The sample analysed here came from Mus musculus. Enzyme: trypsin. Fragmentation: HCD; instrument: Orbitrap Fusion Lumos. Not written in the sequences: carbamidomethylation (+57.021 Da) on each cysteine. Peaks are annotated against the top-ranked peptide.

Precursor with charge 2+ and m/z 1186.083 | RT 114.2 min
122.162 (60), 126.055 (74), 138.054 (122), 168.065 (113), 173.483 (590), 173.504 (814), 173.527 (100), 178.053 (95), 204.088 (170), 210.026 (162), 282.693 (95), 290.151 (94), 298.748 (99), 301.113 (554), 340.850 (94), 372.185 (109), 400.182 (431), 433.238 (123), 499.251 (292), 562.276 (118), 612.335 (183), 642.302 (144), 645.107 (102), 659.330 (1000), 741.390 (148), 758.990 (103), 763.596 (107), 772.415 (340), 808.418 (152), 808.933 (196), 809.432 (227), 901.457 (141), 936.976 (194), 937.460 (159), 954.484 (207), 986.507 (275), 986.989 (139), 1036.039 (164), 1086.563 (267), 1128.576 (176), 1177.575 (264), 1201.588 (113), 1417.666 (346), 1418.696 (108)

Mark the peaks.
562.276 is y5, 659.330 is y6, 772.415 is y7, 901.457 is y8, 1086.563 is y10, 1201.588 is y11, 1417.666 is y13, 936.976 is y17++, 986.507 is y18++, 1036.039 is y19++, 1128.576 is y21++, 301.113 is b3, 400.182 is b4, 499.251 is b5, 612.335 is b6, 741.390 is b7, 954.484 is b9, 642.302 is y6-NH3, 937.460 is b9-NH3, 372.185 is a4, 1177.575 is precursor-NH3++

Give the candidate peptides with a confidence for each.
DGQVVLENVSEDGKELPGCLGR
How sure: confident

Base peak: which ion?
The peak at m/z 659.330 is y6: the last 6 residues (PGCLGR), charge 1+.

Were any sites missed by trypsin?
It contains 1, located after K14.

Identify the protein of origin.
N-acylglucosamine 2-epimerase (Renbp, P82343), residues 221 to 242.